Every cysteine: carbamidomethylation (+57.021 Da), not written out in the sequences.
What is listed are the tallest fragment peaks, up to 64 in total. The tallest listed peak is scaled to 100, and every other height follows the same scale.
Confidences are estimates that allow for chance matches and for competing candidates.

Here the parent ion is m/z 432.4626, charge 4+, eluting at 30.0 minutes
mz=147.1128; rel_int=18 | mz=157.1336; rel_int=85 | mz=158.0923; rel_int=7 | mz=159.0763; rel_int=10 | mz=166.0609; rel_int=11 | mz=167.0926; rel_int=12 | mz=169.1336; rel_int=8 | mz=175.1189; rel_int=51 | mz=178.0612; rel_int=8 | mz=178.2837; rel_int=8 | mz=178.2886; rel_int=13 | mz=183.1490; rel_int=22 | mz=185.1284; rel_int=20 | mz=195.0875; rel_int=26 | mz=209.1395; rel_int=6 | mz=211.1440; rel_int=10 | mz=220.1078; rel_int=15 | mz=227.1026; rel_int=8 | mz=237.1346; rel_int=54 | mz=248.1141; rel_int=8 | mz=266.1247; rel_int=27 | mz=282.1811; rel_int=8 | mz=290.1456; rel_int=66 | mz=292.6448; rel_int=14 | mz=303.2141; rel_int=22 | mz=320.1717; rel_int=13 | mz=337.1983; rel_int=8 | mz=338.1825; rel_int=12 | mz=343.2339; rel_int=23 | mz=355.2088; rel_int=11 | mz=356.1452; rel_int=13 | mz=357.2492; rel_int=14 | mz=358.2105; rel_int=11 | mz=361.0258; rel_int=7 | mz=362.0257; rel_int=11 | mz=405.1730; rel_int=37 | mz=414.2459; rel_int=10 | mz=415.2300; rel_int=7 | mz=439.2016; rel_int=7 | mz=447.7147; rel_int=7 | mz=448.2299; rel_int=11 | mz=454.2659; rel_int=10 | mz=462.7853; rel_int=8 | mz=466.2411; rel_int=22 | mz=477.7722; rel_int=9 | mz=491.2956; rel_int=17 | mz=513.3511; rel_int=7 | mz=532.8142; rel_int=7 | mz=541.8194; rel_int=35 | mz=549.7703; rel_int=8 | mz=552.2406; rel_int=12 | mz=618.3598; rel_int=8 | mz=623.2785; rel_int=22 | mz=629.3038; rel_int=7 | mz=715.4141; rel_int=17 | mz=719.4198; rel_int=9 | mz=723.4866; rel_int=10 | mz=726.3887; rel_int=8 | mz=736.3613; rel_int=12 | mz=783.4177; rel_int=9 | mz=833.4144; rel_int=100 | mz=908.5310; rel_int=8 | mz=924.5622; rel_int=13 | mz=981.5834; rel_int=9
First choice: VHTQYAGHPIAFDDR - confident
Mods: none
Molecular formula: C77H111N23O23
Theoretical neutral mass: 1725.8223 Da
Precursor error: -0.6 ppm
Explained intensity: 60%
Cleavages seen: 11 of 14
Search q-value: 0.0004
Source protein: Ribosomal large subunit pseudouridine synthase C (rluC, Q8X8J3)
Residues: 246-260
Protein's organism: Escherichia coli
Neutral mass: 1725.821 Da
Identified fragments: 175.12 [y1], 290.15 [y2], 405.17 [y3], 552.24 [y4], 623.28 [y5], 736.36 [y6], 833.41 [y7], 549.77 [y10++], 237.13 [b2], 338.18 [b3], 466.24 [b4], 629.30 [b5], 447.71 [b8++], 158.09 [y1-NH3], 320.17 [b3-H2O], 448.23 [b4-H2O], 439.20 [b8-NH3++], 209.14 [a2], 157.13 [IA-CO internal], 167.09 [GH-CO internal], 183.15 [PI-CO internal], 185.13 [IA internal], 195.09 [GH internal], 211.14 [PI internal], 266.12 [AGH internal], 282.18 [PIA internal]

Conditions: This one is from Escherichia coli. Experimental condition: run type: fraction series; strain: K12; material: affinity pull-down eluate from cell lysate; genotype: SPA-tagged nusG; treatment: anti-FLAG pull-down, bait NusG; extract: sulfo-SDA crosslinked tryptic peptides, peptide size exclusion fraction; fraction: SEC fraction 10. The proteins were cleaved with trypsin. Note that the instrument was Orbitrap Fusion Lumos.